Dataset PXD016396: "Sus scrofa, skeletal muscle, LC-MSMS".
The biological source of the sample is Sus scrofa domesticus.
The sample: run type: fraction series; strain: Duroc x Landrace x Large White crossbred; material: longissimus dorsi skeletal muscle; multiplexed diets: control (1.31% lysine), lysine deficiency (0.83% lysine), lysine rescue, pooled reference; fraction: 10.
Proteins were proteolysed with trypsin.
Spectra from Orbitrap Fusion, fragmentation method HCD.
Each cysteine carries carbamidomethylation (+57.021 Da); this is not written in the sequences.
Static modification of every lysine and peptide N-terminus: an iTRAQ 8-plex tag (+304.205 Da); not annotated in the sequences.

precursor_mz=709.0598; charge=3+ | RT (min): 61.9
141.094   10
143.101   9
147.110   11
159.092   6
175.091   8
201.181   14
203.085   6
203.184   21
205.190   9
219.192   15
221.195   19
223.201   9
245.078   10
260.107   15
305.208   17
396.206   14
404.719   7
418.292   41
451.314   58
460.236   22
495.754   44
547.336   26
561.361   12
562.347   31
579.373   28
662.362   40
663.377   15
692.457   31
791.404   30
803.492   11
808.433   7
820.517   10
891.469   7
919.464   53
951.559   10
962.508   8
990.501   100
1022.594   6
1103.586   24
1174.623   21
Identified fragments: int. AM-CO = 175.091, int. AM = 203.085, int. ED = 245.078, int. MQ = 260.107, b1 = 418.292, y1 = 451.314, b2 = 547.336, y2-H2O = 561.361, y2-NH3 = 562.347, y2 = 579.373, b3 = 662.362, y3 = 692.457, b4 = 791.404, y4-NH3 = 803.492, y4 = 820.517, a5 = 891.469, b5 = 919.464, y5 = 951.559, a6 = 962.508, b6 = 990.501, y6 = 1022.594, b7 = 1103.586, b8 = 1174.623
First choice: IEDEQALAMQLQK [very strong, 99%]
Error: -6.3 ppm | Backbone bonds with an ion: 12 of 12 | Neutral mass: 2124.158 Da | Order not fixed by the main ion series: none